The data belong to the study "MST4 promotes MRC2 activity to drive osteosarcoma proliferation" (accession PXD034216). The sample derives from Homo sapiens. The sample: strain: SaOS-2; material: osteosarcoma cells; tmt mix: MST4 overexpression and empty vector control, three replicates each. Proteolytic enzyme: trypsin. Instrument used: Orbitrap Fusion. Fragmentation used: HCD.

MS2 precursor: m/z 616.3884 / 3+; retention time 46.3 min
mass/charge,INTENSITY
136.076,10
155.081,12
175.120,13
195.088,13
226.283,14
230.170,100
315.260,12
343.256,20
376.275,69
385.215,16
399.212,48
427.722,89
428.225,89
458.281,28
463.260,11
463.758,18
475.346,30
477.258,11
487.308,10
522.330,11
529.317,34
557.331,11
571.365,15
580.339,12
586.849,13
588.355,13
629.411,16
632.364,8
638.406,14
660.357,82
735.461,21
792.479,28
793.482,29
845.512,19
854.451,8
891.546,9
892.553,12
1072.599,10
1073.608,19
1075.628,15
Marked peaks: [(376.275, "y(1)"), (343.256, "b(1)"), (571.365, "b(3)"), (522.330, "b(5)++"), (586.849, "b(6)++"), (315.260, "a(1)"), (230.170, "tag ion")]
Peptide candidates:
1) [TMT6plex]-LLDK[TMT6plex]DELVSK[TMT6plex]	high
Molecular formula: C75[13C]12H150N15[15N]3O24
Mass error: +2.7 ppm
Share of listed intensity explained: 24%
Protein match: tRNA (guanosine(18)-2'-O)-methyltransferase TARBP1 (TARBP1, Q13395)
Observed mass: 1846.143 Da
Order taken from the database: L2-D3, K4-D5, L7-S9